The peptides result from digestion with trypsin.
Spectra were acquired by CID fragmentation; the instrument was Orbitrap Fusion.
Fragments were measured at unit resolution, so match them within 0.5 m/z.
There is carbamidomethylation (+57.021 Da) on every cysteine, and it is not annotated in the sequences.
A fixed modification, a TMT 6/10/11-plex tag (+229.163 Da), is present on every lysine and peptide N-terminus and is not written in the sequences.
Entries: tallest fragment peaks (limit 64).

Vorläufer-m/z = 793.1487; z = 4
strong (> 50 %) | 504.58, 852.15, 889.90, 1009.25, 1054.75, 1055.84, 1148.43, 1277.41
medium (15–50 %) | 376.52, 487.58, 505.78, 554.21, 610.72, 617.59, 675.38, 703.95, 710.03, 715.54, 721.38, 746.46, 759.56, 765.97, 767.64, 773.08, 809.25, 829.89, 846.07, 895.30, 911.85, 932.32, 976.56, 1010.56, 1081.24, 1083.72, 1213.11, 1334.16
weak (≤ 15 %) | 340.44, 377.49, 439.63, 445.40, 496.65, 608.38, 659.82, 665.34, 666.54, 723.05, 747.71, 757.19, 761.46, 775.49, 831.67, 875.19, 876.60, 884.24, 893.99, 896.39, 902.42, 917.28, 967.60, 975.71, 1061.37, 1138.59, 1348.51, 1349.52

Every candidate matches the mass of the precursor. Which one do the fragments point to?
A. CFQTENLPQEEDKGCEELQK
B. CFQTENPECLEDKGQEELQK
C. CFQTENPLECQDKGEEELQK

C
Matches among the b and y ions: 17 for A, 19 for B and 25 for C.

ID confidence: very high
Peak labels: y1 +K 376.52 | y2 +Q 504.58 | y3 +L 617.59 | y4 +E 746.46 | y7 +GEE 1061.37 | y8²⁺ +K 710.03 | y9²⁺ +D 767.64 | y10²⁺ +Q 831.67 | y11²⁺ +C 911.85 | y11³⁺ 608.38 | y14²⁺ +PLE 1081.24 | y14³⁺ 721.38 | b3 +CFQ 665.34 | b5 +TE 895.30 | b6 +N 1009.25 | b9 +PLE 1348.51 | b12²⁺ +CQD 876.60 | b13²⁺ +K 1054.75 | b14²⁺ +G 1083.72 | b15²⁺ +E 1148.43 | b17²⁺ +EE 1277.41 | y11-H2O²⁺ 902.42 | y1 isotope 377.49 | b5 isotope 896.39 | b9 isotope 1349.52